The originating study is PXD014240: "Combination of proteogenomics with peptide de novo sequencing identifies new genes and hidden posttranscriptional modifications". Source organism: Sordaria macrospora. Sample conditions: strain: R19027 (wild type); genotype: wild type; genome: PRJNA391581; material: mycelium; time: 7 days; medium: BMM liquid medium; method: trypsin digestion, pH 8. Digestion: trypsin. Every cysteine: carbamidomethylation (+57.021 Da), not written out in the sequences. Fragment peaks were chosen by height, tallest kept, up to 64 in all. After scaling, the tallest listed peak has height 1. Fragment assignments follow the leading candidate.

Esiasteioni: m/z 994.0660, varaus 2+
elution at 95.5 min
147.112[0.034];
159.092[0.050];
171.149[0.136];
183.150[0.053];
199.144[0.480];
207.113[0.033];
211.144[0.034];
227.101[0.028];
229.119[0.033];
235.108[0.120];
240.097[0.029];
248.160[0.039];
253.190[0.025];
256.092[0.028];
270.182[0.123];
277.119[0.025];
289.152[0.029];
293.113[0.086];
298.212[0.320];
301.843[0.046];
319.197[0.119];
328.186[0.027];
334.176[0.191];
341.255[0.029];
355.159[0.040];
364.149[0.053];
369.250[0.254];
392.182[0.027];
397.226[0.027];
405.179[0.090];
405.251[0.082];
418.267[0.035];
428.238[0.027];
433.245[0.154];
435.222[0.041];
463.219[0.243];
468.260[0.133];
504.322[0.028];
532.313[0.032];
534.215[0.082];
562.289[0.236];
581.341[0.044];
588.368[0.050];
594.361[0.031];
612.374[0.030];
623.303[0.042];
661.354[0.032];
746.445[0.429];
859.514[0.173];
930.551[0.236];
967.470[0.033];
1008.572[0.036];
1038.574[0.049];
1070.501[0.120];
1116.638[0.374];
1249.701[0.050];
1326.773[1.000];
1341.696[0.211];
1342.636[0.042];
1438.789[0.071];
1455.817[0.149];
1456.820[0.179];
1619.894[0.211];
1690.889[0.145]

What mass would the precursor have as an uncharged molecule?
That works out to 1986.117 Da: (m/z − 1.00728) × 2.

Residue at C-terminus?
K, that is, lysine.

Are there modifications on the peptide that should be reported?
None to report.

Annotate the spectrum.
147.112,y(1)+ +K
248.160,y(2)+ +T
319.197,y(3)+ +A
418.267,y(4)+ +V
588.368,y(6)+ +GL
746.445,y(8)+ +GT
859.514,y(9)+ +I
930.551,y(10)+ +A
1116.638,y(11)+ +W
1326.773,y(13)+ +PI
1455.817,y(14)+ +E
199.144,b(2)+ +VV
298.212,b(3)+ +V
369.250,b(4)+ +A
532.313,b(5)+ +Y
661.354,b(6)+ +E
1438.789,b(14)-H2O+
171.149,a(2)+
341.255,a(4)+
183.150,int PI-CO
207.113,int AY-CO
211.144,int PI
227.101,int EP
235.108,int AY
270.182,int VVA
293.113,int YE
334.176,int VAY
364.149,int AYE
433.245,int VVAY
463.219,int VAYE
468.260,int PIWA
581.341,int PIWAI
159.092,imm(W)
1456.820,y(14)+ 13C

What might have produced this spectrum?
{"VVVAYEPIWAIGTGLVATK": 0.99}

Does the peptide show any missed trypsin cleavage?
Missed sites: 0.